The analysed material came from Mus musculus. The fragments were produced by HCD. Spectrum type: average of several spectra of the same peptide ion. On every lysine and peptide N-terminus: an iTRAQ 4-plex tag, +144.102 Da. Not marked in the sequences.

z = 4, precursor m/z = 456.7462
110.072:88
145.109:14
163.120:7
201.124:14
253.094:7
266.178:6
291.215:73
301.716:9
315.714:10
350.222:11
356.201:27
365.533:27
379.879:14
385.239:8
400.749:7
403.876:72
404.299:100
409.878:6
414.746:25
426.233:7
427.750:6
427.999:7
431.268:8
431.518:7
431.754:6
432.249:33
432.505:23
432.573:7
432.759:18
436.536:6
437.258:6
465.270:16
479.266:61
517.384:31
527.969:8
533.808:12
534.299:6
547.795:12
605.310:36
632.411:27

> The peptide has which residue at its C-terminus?
K (lysine).

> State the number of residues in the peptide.
Its length is 11 residues.

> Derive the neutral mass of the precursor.
It is 1822.956 Da, since (m/z − 1.00728) × 4 gives that value.

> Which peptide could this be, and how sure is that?
NKVS(+79.97)EEHDILK
Assignment confidence: 0.99

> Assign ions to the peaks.
- 110.072: Imm-H
- 145.109: cleaved tag
- 253.094: internal HD
- 266.178: b2^2
- 291.215: y1
- 315.714: b3^2
- 350.222: b4-H3PO4^2
- 385.239: y5^2
- 404.299: y2
- 414.746: b5-H3PO4^2
- 432.249: precursor-H3PO4^4
- 432.505: precursor-H3PO4^4 iso1
- 432.759: precursor-H3PO4^4 iso2
- 436.536: b8^3
- 479.266: b6-H3PO4^2
- 517.384: y3
- 547.795: b7-H3PO4^2
- 605.310: b8-H3PO4^2
- 632.411: y4

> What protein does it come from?
Hematopoietic lineage cell-specific protein (Hcls1, P49710), residues 59 to 69.

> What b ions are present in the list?
b2, b3 and b8.

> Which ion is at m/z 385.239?
m/z 385.239 corresponds to y5^2, i.e. the last 5 residues (HDILK), charge 2+.

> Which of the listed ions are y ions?
y1, y2, y3, y4 and y5.